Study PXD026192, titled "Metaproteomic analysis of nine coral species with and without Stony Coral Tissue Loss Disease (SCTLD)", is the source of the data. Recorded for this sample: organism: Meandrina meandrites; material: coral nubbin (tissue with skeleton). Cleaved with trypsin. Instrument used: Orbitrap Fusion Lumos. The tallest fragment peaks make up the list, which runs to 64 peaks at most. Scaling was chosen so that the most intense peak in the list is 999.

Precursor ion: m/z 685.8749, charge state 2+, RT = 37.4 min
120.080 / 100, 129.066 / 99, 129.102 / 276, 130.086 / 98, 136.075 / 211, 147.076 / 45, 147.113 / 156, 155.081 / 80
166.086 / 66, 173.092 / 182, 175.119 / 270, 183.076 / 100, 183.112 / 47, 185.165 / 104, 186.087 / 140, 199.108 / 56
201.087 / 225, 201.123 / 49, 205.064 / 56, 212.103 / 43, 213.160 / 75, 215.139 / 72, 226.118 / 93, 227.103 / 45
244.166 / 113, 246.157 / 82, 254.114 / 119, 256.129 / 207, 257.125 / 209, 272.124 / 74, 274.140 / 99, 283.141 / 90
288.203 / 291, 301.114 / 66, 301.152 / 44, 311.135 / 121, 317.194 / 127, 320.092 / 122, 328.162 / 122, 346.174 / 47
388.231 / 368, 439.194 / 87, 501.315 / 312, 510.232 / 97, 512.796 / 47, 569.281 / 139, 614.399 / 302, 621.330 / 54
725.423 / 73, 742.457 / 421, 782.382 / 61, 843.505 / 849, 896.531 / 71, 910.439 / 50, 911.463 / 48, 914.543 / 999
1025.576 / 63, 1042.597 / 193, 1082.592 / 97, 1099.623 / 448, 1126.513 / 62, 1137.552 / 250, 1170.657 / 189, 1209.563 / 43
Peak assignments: 175.119: y1 +R | 246.157: y2 +A | 317.194: y3 +A | 388.231: y4 +A | 501.315: y5 +I | 614.399: y6 +L | 742.457: y7 +Q | 843.505: y8 +T | 914.543: y9 +A | 1042.597: y10 +Q | 1099.623: y11 +G | 1170.657: y12 +A | 201.087: b2 +EA | 272.124: b3 +A | 896.531: y9-H2O | 1025.576: y10-NH3 | 512.796: y10-H2O++ | 1082.592: y11-NH3 | 183.076: b2-H2O | 254.114: b3-H2O | 311.135: b4-H2O | 439.194: b5-H2O | 510.232: b6-H2O | 173.092: a2 | 129.066: internal-AG | 186.087: internal-GQ | 257.125: internal-AGQ | 283.141: internal-QAT-H2O | 301.152: internal-QAT | 328.162: internal-AAGQ
Peptide call: EAAGQATQLIAAAR (99%)
PTMs: none
Calculated mass: 1369.7314 Da
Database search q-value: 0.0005